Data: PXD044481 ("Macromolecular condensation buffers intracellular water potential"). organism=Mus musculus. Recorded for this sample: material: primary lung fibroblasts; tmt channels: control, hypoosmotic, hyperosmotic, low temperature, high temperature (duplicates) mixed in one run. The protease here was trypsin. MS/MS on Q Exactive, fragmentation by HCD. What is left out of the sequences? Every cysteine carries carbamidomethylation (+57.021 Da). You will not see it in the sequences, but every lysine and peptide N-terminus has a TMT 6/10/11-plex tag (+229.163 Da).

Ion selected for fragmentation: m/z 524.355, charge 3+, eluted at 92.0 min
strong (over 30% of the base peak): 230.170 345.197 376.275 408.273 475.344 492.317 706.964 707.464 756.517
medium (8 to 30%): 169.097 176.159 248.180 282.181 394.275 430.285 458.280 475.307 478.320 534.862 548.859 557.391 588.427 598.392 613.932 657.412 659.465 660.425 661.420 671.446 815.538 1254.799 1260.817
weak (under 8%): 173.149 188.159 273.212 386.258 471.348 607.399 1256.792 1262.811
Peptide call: DLKPAIVK (almost certain, 99%)
Modifications: only the fixed ones | Explained intensity: 64% | Backbone bonds with an ion: 7 of 7 | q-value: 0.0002 | Observed mass: 1570.043 Da | Stretches of unproven order: none
Peak annotations: {"169.097": "int PA", "230.170": "tag ion", "282.181": "int PAI", "345.197": "b(1)", "376.275": "y(1)", "408.273": "b(3)++", "430.285": "a(2)", "458.280": "b(2)", "471.348": "int LK", "475.344": "y(2)", "492.317": "b(5)++", "548.859": "b(6)++", "557.391": "y(6)++", "588.427": "y(3)", "598.392": "b(7)++", "613.932": "y(7)++", "659.465": "y(4)", "756.517": "y(5)", "815.538": "b(3)"}